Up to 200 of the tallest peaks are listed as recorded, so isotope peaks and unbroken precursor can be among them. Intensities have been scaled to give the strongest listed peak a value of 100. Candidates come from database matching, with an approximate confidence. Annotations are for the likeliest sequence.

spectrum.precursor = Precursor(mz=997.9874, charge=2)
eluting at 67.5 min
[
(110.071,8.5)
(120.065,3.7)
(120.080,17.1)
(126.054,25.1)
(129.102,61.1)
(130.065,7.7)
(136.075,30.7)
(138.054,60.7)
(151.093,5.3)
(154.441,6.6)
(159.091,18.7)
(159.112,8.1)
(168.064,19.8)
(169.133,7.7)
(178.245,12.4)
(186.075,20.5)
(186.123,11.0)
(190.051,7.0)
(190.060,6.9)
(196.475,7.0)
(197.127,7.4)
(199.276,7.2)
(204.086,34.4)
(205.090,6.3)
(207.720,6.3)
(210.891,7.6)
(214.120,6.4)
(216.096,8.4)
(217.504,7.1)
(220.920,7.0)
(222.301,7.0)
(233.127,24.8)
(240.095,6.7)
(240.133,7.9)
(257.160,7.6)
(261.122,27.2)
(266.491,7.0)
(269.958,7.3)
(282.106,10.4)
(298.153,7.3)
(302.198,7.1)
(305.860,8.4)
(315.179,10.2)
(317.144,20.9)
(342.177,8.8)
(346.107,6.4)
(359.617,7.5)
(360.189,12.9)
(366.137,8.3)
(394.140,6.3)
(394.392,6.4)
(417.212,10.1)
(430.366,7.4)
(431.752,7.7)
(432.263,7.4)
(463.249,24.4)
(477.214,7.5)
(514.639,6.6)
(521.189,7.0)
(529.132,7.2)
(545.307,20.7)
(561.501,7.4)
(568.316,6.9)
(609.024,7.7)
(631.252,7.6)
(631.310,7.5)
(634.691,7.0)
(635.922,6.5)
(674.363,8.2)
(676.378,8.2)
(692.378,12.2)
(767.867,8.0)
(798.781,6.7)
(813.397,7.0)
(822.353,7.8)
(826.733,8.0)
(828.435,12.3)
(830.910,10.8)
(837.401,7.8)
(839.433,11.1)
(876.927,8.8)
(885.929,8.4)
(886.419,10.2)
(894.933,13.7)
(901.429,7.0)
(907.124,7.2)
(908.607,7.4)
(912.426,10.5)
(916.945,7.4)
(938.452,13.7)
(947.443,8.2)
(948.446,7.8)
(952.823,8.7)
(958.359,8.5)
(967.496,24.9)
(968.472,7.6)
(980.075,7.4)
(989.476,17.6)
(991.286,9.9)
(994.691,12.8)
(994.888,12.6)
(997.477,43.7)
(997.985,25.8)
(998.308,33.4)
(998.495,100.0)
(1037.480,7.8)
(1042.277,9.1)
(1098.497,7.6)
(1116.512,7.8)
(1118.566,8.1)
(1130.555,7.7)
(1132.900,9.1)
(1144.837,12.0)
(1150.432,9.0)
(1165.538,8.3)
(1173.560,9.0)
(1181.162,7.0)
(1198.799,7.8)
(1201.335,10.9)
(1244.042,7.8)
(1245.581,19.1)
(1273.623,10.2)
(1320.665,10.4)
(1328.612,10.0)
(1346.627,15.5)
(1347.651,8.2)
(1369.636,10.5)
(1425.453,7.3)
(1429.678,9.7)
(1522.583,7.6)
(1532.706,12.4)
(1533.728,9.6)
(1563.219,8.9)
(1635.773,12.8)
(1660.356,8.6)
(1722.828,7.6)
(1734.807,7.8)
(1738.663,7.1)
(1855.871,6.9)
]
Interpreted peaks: 120.065 = y1, 463.249 = y4, 1635.773 = y13, 1734.807 = y14, 261.122 = b2, 360.189 = b3, 417.212 = b4, 545.307 = b5, 692.378 = b6, 839.433 = b7, 967.496 = b8, 1130.555 = b9, 1245.581 = b10, 1346.627 = b11, 1532.706 = b12, 830.910 = b13++, 894.933 = b14++, 938.452 = b15++, 317.144 = y3-H2O, 631.310 = y5-H2O, 342.177 = b3-H2O, 674.363 = b6-H2O, 1328.612 = b11-H2O, 885.929 = b14-H2O++, 886.419 = b14-NH3++, 233.127 = a2, 989.476 = prec-NH3++, 997.985 = prec++, 676.378 = internal-PVGKFF, 120.080 = Imm-F, 136.075 = Imm-Y, 159.091 = Imm-W
ID: YPVGKFFQYDTWKQST, secure
PTMs: none
Elemental formula: C96H131N21O26
Matched intensity: 29%
Backbone bonds with an ion: 14 of 15
Precursor neutral mass: 1993.960 Da

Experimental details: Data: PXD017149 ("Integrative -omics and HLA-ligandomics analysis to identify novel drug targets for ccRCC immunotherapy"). The sample material stems from Homo sapiens. No digest: the peptides were measured without adding a protease. MS2 spectra: HCD, acquired on LTQ Orbitrap.